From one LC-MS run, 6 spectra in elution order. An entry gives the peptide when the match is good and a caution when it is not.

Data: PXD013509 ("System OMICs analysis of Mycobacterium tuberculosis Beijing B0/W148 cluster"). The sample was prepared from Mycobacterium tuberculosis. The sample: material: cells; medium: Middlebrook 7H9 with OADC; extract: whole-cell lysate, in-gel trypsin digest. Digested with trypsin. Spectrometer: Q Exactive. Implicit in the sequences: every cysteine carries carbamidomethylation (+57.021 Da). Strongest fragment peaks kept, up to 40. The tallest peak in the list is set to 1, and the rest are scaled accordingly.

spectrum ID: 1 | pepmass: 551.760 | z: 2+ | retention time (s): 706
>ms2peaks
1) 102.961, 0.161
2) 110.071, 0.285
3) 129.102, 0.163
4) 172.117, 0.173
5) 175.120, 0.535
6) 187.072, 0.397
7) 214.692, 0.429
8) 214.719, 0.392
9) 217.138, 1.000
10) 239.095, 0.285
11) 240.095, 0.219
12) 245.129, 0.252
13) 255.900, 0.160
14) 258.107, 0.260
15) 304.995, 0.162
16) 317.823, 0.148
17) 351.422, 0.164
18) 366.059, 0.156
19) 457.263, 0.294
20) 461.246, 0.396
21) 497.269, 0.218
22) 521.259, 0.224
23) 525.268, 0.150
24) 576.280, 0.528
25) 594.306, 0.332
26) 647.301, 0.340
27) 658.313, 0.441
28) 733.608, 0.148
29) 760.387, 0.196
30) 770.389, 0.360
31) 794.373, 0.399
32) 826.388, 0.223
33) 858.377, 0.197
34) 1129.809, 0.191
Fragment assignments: 175.120 is y1 +R, 521.259 is y5, 658.313 is y6 +H, 858.377 is y8 +AE, 245.129 is b2 +ML, 217.138 is a2, 110.071 is Imm-H
Rank 1: MLAEHGM(ox)AAR
Match confidence: 0.90
Modifications: oxidation on M7; Monoisotopic mass: 1101.5059 Da; Share of listed intensity explained: 29%; Organism: Mycobacterium tuberculosis; Residues whose order the peaks leave open: M1-L2, A3-E4, G6-A9

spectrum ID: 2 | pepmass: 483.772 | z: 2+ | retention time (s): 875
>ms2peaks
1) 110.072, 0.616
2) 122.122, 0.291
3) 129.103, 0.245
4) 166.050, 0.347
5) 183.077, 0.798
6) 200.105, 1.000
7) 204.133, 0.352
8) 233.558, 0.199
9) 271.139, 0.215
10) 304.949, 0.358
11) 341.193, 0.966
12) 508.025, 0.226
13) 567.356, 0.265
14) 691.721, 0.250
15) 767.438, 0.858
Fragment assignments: 204.133 is y2 +GK, 341.193 is y3 +H, 567.356 is y5 +LL, 767.438 is y7 +AE, 200.105 is b2 +AQ, 271.139 is b3 +A, 129.103 is y1-H2O, 183.077 is b2-NH3, 110.072 is Imm-H
Rank 1: AQAELLHGK
Match confidence: 0.99
Modifications: none; Monoisotopic mass: 965.5294 Da; Share of listed intensity explained: 76%; Organism: Mycobacterium tuberculosis; Residues whose order the peaks leave open: A1-Q2, G8-K9

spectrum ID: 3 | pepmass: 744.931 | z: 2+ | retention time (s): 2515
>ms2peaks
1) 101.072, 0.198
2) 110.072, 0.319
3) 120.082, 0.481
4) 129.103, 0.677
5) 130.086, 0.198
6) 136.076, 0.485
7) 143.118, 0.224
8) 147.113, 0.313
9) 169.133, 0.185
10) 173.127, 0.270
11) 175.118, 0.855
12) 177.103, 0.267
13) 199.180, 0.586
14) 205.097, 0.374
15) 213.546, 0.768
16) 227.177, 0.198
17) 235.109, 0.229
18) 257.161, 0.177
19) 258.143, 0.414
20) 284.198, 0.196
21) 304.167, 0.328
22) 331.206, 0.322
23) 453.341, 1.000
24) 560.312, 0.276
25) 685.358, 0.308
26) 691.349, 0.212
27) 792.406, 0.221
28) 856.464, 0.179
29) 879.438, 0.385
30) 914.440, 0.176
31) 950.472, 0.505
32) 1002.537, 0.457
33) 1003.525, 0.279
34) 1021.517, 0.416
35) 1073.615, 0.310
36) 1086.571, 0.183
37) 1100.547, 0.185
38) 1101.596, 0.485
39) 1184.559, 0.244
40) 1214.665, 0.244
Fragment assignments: 147.113 is y1 +K, 1002.537 is b8, 1101.596 is b9 +V, 1214.665 is b10 +I, 129.103 is y1-H2O, 130.086 is y1-NH3, 257.161 is y2-H2O, 258.143 is y2-NH3, 1073.615 is y9-H2O, 856.464 is b7-H2O, 101.072 is Imm-Q, 120.082 is Imm-F
Rank 1: RLQIEFSQVIQK
Match confidence: 0.90
Modifications: none; Monoisotopic mass: 1487.8460 Da; Share of listed intensity explained: 29%; Organism: Mycobacterium tuberculosis; Residues whose order the peaks leave open: R1-Q8
Likely also present: GFVYAASTMGVTGAR/2 at m/z 744.37, with 175.118 is y1, 205.097 is b2, 304.167 is b3, 560.312 is y6, 792.406 is y8, 879.438 is y9, 950.472 is y10

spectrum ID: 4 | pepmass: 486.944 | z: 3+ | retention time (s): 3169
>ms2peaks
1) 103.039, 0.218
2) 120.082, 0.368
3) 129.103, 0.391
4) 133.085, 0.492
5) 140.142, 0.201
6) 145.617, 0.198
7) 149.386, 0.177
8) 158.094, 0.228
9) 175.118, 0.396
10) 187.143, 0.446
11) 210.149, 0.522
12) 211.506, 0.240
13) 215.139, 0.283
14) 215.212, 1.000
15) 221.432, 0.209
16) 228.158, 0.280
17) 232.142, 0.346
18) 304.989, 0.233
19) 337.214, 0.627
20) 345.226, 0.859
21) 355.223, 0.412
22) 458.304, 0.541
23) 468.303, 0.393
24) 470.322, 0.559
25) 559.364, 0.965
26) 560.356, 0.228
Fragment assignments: 175.118 is y1 +R, 232.142 is y2 +G, 345.226 is y3 +L, 458.304 is y4 +I, 559.364 is y5 +T, 158.094 is y1-NH3
Rank 1: KEDLAETLTILGR
Match confidence: 0.90
Modifications: none; Monoisotopic mass: 1457.8090 Da; Share of listed intensity explained: 31%; Organism: Mycobacterium tuberculosis; Residues whose order the peaks leave open: K1-L8

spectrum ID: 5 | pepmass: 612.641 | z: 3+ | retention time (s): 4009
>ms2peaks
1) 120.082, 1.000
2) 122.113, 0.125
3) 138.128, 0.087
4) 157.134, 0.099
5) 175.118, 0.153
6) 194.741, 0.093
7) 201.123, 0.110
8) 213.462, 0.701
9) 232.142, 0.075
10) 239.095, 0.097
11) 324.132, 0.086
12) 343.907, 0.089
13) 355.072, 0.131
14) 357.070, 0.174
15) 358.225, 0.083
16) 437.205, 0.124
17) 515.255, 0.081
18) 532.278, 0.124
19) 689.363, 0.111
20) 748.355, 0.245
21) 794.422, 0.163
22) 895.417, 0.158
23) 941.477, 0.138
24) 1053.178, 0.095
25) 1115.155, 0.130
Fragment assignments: 175.118 is y1 +R, 232.142 is y2 +G, 532.278 is y5 +QAT, 748.355 is y7 +TD, 895.417 is y8 +F, 324.132 is b3 +EHG, 794.422 is b7, 941.477 is b8 +F, 515.255 is y5-NH3, 120.082 is Imm-F
Rank 1: EHGLPFLFFTDQATGR
Match confidence: 0.90
Modifications: none; Monoisotopic mass: 1834.9002 Da; Share of listed intensity explained: 50%; Organism: Mycobacterium tuberculosis; Residues whose order the peaks leave open: E1-G3, L4-L7, T10-D11, Q12-T14

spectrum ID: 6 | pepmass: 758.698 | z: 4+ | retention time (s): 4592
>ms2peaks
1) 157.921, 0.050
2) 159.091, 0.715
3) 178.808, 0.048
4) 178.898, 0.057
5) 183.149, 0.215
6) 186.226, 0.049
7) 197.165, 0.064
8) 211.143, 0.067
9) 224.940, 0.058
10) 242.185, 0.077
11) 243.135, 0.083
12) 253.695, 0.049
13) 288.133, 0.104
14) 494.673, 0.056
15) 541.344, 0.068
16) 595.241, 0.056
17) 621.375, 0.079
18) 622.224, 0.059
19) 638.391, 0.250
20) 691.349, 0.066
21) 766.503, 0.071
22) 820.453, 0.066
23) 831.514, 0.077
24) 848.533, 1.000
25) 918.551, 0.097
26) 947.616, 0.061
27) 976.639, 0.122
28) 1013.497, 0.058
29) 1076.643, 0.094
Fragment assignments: 541.344 is y5, 638.391 is y6 +P, 848.533 is y8 +PL, 1076.643 is y10 +EV, 242.185 is b2 +KI, 621.375 is y6-NH3, 831.514 is y8-NH3, 183.149 is int IP-CO, 211.143 is int IP, 243.135 is int LE, 288.133 is int TW, 159.091 is Imm-W
Rank 1: KIPLTLVHAVSPEVATWLEVPLPPGVLR
Match confidence: 0.60
Alternatives: other [0.40]